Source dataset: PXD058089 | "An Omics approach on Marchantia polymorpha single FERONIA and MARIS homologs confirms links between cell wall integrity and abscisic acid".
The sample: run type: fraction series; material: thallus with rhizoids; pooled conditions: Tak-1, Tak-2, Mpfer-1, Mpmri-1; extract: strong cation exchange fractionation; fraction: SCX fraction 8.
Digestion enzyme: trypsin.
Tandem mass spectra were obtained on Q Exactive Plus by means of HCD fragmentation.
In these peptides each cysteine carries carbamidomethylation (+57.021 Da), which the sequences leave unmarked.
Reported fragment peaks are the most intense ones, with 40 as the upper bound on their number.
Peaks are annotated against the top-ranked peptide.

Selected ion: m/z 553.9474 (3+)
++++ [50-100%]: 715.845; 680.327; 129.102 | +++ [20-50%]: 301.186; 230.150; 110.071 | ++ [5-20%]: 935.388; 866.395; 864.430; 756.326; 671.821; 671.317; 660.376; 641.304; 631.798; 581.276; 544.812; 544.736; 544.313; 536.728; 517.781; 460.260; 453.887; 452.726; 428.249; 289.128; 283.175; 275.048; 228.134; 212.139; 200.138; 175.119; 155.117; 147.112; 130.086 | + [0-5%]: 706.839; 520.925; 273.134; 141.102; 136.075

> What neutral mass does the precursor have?
1658.820 Da = 3 × (m/z − 1.00728).

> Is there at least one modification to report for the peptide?
No, none to report.

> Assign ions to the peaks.
175.12 y1 | 460.26 y3 | 452.73 y7++ | 581.28 y10++ | 631.80 y11++ | 680.33 y12++ | 453.89 y12+++ | 715.85 y13++ | 230.15 b2 | 301.19 b3 | 671.32 y12-H2O++ | 706.84 y13-H2O++ | 212.14 b2-H2O | 283.18 b3-H2O | 200.14 internal KA | 671.82 y12-H2O++ isotope

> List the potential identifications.
TKAPTAADISEDRER - 99%